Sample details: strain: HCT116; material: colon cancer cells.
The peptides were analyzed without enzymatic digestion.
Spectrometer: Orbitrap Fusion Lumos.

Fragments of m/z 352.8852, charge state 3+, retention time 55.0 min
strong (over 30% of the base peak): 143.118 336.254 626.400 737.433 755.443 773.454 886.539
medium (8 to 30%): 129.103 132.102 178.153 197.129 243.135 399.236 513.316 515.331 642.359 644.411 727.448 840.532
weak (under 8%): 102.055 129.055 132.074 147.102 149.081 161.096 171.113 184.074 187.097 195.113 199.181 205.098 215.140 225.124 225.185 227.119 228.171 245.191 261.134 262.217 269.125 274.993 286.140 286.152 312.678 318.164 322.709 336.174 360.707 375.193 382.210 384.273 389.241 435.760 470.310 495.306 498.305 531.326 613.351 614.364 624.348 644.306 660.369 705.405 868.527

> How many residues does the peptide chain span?
9 residues in total.

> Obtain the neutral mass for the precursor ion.
1055.634 Da; that is (m/z − 1.00728) times 3.

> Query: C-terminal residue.
Leucine or isoleucine [L/I].

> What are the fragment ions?
773.45 y6, 143.12 a2, 755.44 y6-H2O, 886.54 y7, 626.40 y5-H2O, 243.14 y2-H2O, 513.32 ERVK internal, 399.24 LER internal, 132.10 y1, 644.41 y5, 498.31 LERV internal, 868.53 y7-H2O, 384.27 RVK internal, 102.06 Imm-E, 171.11 b2, 322.71 y5²⁺, 389.24 y3, 228.17 VK internal, 286.15 ER internal

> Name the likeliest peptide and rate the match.
GLLERVKEL, 98%

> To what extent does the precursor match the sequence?
The expected m/z is 352.8852, making the error -0.1 ppm.

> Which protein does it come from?
Vigilin (HDLBP, Q00341), residues 1033 to 1041.